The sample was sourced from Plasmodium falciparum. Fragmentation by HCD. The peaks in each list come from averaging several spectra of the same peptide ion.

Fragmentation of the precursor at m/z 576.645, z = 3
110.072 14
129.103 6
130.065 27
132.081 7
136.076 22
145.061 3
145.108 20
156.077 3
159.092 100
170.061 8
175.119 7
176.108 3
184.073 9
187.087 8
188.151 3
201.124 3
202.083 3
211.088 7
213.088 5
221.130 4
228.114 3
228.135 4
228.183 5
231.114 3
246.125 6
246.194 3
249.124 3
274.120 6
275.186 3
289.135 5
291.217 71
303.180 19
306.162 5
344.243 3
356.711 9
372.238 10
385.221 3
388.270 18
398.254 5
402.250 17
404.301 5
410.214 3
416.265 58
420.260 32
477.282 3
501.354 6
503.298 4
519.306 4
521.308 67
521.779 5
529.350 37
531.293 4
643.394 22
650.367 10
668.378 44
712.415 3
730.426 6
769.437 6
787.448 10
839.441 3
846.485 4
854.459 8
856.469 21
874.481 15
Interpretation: (+144.10)-GTIINSGSWFTEK(+144.10)
Confidence: very strong
Other possibilities: none close
Modified residues: an iTRAQ 4-plex tag on the N-terminus and an iTRAQ 4-plex tag on K13; Elemental formula: C73[13C]6H122N18[15N]2O23; Calculated mass: 1726.9134 Da; Backbone bonds with an ion: 11 of 12; Residues the ladder does not order: G1-T2
Labelled peaks: [(145.061, "int. SG"), (145.108, "whole tag"), (159.092, "W immonium"), (184.073, "int. NS-18"), (202.083, "int. NS"), (221.130, "int. FT-28"), (228.135, "int. IN"), (231.114, "int. FT-18"), (246.125, "int. SW-28"), (249.124, "int. FT"), (274.120, "int. SW"), (275.186, "a2"), (291.217, "y1"), (303.180, "b2"), (388.270, "a3"), (398.254, "b3-18"), (402.250, "y2-18"), (416.265, "b3"), (420.260, "y2"), (501.354, "a4"), (503.298, "y3-18"), (521.308, "y3"), (529.350, "b4"), (643.394, "b5"), (650.367, "y4-18"), (668.378, "y4"), (712.415, "b6-18"), (730.426, "b6"), (769.437, "b7-18"), (787.448, "b7"), (846.485, "a8"), (854.459, "y5"), (856.469, "b8-18"), (874.481, "b8")]